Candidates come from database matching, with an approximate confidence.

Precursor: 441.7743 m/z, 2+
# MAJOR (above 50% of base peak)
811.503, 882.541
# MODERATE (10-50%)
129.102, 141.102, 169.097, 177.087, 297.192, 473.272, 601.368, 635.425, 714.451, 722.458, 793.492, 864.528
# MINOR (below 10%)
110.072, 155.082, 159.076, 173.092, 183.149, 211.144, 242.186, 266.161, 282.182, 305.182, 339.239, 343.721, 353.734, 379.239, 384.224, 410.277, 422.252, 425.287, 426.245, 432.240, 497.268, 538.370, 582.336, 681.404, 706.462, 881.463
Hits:
- APLKPAKSA [firm]
Monoisotopic mass: 881.5335 Da
Mass error: +0.7 ppm
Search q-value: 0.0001
From protein: Insulin-like growth factor 1 (IGF1, P05019)
Observed mass: 881.534 Da
Order not fixed by the main ion series: P5-A6
Annotated peaks:
y2 177.09
y3 305.18
y5 473.27
y6 601.37
y7 714.45
y8 811.50
b2 169.10
b3 282.18
b4 410.28
b7 706.46
b7++ 353.73
b8 793.49
y2-H2O 159.08
a2 141.10
parent 882.54
PL-CO internal 183.15
PL internal 211.14
LK internal 242.19
KPA internal 297.19
PLK internal 339.24
PAKS internal 384.22
KPAK internal 425.29
PLKPAK internal 635.43

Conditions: Material from Homo sapiens was analysed. Experimental condition: material: primary tumor tissue (colon); clinical group: colorectal adenocarcinoma; extract: HLA class I peptides (W6/32 immunoprecipitation). Digestion protocol: none (no protease). Instrument: Orbitrap Ascend.